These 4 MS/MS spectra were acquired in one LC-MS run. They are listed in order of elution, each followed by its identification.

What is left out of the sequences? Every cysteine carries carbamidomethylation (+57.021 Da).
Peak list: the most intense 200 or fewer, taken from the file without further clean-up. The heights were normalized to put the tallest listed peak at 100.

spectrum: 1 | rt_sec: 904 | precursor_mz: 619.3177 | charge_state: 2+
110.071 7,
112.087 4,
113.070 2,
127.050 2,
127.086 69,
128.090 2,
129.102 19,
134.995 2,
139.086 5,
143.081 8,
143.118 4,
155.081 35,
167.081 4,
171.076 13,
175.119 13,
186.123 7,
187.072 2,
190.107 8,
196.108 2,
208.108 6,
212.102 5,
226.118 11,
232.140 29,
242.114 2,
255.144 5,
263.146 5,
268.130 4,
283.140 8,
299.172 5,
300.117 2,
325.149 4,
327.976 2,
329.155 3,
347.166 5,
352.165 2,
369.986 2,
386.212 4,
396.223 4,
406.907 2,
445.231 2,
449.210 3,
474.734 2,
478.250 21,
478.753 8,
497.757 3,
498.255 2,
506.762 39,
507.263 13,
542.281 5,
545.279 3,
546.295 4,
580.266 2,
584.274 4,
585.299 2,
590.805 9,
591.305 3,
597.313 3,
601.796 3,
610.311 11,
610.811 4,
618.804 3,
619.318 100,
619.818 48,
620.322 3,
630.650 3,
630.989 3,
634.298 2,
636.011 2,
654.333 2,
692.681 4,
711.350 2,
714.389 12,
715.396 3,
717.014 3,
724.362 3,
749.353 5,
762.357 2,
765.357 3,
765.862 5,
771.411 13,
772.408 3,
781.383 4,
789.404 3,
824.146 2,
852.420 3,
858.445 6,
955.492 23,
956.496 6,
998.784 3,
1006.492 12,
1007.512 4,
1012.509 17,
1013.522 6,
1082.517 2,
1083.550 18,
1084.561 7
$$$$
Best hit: GPAGPSGPAGK[Methyl]DGR (90%)
Mods: methylation on K11
Formula: C51H84N18O18
Error: -0.2 ppm
Protein: Collagen alpha-2(I) chain (COL1A2, P08123)
Residues the ladder does not order: P8-A9
Peak annotations: {"112.087": "immonium R-NH3", "127.086": "a_2", "128.090": "a_2+i", "155.081": "b_2", "175.119": "y_1", "208.108": "b_3-H2O", "226.118": "b_3", "232.140": "y_2", "242.114": "int. GPS", "255.144": "a_4", "283.140": "b_4", "329.155": "y_3-H2O", "347.166": "y_3", "386.212": "y_8²⁺", "449.210": "b_6-H2O", "478.250": "y_10²⁺", "478.753": "y_10²⁺+i", "497.757": "y_11-H2O²⁺", "498.255": "y_11-H2O²⁺+i", "506.762": "y_11²⁺", "507.263": "y_11²⁺+i", "542.281": "y_12²⁺", "546.295": "y_5", "590.805": "y_13²⁺", "591.305": "y_13²⁺+i", "610.311": "p-H2O²⁺", "610.811": "p-H2O²⁺+i", "619.318": "p²⁺", "619.818": "p²⁺+i", "620.322": "p²⁺+2i", "714.389": "y_7", "715.396": "y_7+i", "749.353": "b_10", "771.411": "y_8", "772.408": "y_8+i", "858.445": "y_9", "955.492": "y_10", "956.496": "y_10+i", "1006.492": "b_12", "1012.509": "y_11", "1013.522": "y_11+i", "1083.550": "y_12", "1084.561": "y_12+i"}

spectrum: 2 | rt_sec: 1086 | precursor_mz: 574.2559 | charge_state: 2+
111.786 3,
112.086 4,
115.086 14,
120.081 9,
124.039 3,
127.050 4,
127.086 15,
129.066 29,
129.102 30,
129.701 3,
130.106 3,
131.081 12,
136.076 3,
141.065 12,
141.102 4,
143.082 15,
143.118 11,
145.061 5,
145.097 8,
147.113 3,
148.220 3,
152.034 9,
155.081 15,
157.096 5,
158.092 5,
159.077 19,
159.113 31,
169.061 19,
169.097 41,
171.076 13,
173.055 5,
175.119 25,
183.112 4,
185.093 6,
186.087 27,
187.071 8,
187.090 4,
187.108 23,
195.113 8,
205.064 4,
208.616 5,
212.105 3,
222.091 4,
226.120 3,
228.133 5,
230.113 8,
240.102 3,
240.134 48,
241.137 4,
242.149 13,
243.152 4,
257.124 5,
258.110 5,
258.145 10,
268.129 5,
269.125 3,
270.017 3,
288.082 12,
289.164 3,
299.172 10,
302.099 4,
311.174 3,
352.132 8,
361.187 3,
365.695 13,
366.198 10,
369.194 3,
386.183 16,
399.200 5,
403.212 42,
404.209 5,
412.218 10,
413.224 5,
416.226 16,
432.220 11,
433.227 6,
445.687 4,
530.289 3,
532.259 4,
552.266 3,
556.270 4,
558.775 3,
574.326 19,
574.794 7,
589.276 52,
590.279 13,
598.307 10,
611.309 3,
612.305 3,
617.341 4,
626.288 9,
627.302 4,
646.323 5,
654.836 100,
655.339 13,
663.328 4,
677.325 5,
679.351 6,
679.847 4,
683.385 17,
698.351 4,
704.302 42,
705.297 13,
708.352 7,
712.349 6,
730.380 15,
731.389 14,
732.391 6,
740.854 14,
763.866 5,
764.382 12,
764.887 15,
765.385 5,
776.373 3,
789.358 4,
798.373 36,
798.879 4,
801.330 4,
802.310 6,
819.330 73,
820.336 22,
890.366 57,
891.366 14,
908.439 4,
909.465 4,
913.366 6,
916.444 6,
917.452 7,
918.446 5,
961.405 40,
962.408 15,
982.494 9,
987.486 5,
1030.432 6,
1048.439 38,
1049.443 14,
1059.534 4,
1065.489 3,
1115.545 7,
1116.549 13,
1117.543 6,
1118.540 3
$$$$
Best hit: VSAADN[Deamidated]GEPMR (99%)
Mods: deamidation on N6
Formula: C45H74N14O19S
Error: -0.3 ppm
Protein: Cartilage intermediate layer protein 1 (CILP, O75339)
Residues the ladder does not order: P9-M10
Peak annotations: {"112.086": "immonium R-NH3", "115.086": "int. AA-CO", "131.081": "int. SA-CO", "141.065": "int. SA-H2O", "143.082": "int. AA", "145.061": "int. N[Deamidated]G-CO", "158.092": "y_1-NH3", "159.077": "int. SA", "159.113": "a_2", "169.097": "b_2-H2O", "173.055": "int. N[Deamidated]G", "175.119": "y_1", "187.071": "int. AD", "187.108": "b_2", "212.105": "int. SAA-H2O", "230.113": "int. SAA", "240.134": "b_3-H2O", "241.137": "b_3-H2O+i", "258.110": "int. AAD", "258.145": "b_3", "288.082": "int. DN[Deamidated]G", "302.099": "int. ADN[Deamidated]", "311.174": "b_4-H2O", "386.183": "y_3-NH3", "403.212": "y_3", "445.687": "y_8²⁺", "532.259": "y_4", "589.276": "y_5", "590.279": "y_5+i", "704.302": "y_6", "802.310": "y_7-NH3", "819.330": "y_7", "820.336": "y_7+i", "890.366": "y_8", "891.366": "y_8+i", "961.405": "y_9", "962.408": "y_9+i", "1030.432": "y_10-H2O", "1048.439": "y_10", "1049.443": "y_10+i"}

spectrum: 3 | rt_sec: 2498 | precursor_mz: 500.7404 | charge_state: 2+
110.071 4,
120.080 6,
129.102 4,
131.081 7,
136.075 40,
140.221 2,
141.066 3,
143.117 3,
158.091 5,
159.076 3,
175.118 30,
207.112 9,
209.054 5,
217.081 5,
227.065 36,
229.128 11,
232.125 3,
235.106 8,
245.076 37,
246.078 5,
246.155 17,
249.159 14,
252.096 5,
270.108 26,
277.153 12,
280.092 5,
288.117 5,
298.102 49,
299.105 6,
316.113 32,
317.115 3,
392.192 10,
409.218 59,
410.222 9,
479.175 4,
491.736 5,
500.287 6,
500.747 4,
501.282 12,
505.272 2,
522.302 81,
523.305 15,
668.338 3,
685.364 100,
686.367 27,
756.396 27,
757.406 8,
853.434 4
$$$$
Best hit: [Formyl]-ESAYLYAR (90%)
Mods: formylation on the N-terminus
Formula: C45H65N11O15
Error: +0.1 ppm
Protein: Mimecan (OGN, P20774)
Residues the ladder does not order: E1-S2
Peak annotations: {"131.081": "int. SA-CO", "136.075": "immonium Y", "141.066": "int. SA-H2O", "158.091": "y_1-NH3", "159.076": "int. SA", "175.118": "y_1", "207.112": "int. AY-CO", "217.081": "a_2", "227.065": "b_2-H2O", "229.128": "y_2-NH3", "235.106": "int. AY", "245.076": "b_2", "246.078": "b_2+i", "246.155": "y_2", "249.159": "int. YL-CO", "277.153": "int. YL", "288.117": "a_3", "298.102": "b_3-H2O", "299.105": "b_3-H2O+i", "316.113": "b_3", "317.115": "b_3+i", "392.192": "y_3-NH3", "409.218": "y_3", "410.222": "y_3+i", "479.175": "b_4", "491.736": "p-H2O²⁺", "505.272": "y_4-NH3", "522.302": "y_4", "523.305": "y_4+i", "668.338": "y_5-NH3", "685.364": "y_5", "686.367": "y_5+i", "756.396": "y_6", "757.406": "y_6+i"}

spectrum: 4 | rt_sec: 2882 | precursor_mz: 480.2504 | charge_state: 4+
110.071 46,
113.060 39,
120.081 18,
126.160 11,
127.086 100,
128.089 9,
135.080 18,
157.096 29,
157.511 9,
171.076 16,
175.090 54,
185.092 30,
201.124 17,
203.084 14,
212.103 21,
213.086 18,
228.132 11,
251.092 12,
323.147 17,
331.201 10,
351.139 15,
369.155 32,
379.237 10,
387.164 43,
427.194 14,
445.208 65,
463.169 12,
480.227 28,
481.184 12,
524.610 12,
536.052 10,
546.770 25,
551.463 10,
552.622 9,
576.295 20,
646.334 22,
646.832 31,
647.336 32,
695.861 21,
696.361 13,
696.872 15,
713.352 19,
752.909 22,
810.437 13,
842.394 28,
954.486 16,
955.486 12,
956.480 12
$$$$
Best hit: AMPNLVSLHLQ[Deamidated]HCQIR (85%); something else (15%)
Mods: deamidation on Q11
Formula: C82H136N26O23S2
Error: +0.6 ppm
Protein: Chondroadherin (CHAD, O15335)
Residues the ladder does not order: A1-M2, P3-N4, L5-V6, H9-L10, Q11-H12, C13-R16
Peak annotations: {"110.071": "immonium H", "175.090": "a_2", "203.084": "b_2", "546.770": "y_8²⁺", "576.295": "y_4", "646.832": "y_10²⁺", "647.336": "y_10²⁺+i", "713.352": "b_7", "752.909": "y_12²⁺", "842.394": "y_6"}

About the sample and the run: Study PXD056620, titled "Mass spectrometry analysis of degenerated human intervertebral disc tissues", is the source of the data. The analysed material came from Homo sapiens. Degenerated human intervertebral disc tissues from patients undergoing surgery for low back pain were graded histologically as mild or severe degeneration. Label-free proteomics compared protein abundance between the two groups, with matched plasma also analysed. The sample: material: intervertebral disc; clinical group: degenerative disc disease. Digest: trypsin. The instrument was Q Exactive HF, and the fragmentation method was HCD.